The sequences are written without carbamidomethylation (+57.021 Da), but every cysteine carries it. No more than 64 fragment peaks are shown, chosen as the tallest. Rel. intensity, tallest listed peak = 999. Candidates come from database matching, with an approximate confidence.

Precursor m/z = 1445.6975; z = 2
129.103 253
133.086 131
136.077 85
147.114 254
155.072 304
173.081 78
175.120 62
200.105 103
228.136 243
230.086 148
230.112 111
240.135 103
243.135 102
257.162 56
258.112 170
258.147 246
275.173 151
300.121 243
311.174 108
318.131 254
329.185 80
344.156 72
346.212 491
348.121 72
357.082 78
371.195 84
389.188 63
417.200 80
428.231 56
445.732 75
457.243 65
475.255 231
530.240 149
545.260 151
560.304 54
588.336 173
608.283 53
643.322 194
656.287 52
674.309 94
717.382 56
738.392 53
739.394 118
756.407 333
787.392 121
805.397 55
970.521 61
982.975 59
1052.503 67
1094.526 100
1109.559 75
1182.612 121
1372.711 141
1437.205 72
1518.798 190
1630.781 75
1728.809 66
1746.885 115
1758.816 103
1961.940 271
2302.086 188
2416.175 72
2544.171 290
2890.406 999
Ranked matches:
  TSEVQELQNDLDRETSSLQELEAQK [99%]
Modified residues: none; Molecular formula: C118H196N34O50; Calculated mass: 2889.3840 Da; Precursor mass error: -1.2 ppm; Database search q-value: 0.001; Taxon: Homo sapiens; Measured neutral mass: 2889.380 Da; Stretches of unproven order: T1-E3, Q8-D10, L11-D12, R13-T15, S16-Q19
What each peak is:
129.103 253 y1-H2O+
133.086 131 ?
136.077 85 ?
147.114 254 y1+
155.072 304 ?
173.081 78 ?
175.120 62 ?
200.105 103 ?
228.136 243 ?
230.086 148 ?
230.112 111 ?
240.135 103 ?
243.135 102 ?
257.162 56 y2-H2O+
258.112 170 ?
258.147 246 y2-NH3+
275.173 151 y2+
300.121 243 b3-H2O+
311.174 108 ?
318.131 254 b3+
329.185 80 y3-NH3+
344.156 72 ?
346.212 491 y3+
348.121 72 ?
357.082 78 ?
371.195 84 internal QEL
389.188 63 ?
417.200 80 b4+
428.231 56 ?
445.732 75 ?
457.243 65 y4-H2O+
475.255 231 y4+
530.240 149 ?
545.260 151 b5+
560.304 54 ?
588.336 173 y5+
608.283 53 ?
643.322 194 ?
656.287 52 b6-H2O+
674.309 94 b6+
717.382 56 y6+
738.392 53 ?
739.394 118 ?
756.407 333 ?
787.392 121 b7+
805.397 55 ?
970.521 61 ?
982.975 59 ?
1052.503 67 y18++
1094.526 100 ?
1109.559 75 ?
1182.612 121 ?
1372.711 141 ?
1437.205 72 precursor-NH3++
1518.798 190 y13+
1630.781 75 ?
1728.809 66 ?
1746.885 115 y15+
1758.816 103 b15+
1961.940 271 ?
2302.086 188 ?
2416.175 72 b21+
2544.171 290 ?
2890.406 999 precursor+

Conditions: Sampled organism(s): Homo sapiens. Conditions of this sample: strain: Jurkat clone E6-1; material: cells; medium: RPMI-1640 with 10% FBS. Proteolysis: trypsin. Instrument: Q Exactive. The peak lists were processed by MaxQuant, which moves fragments of known charge to their 1+ m/z.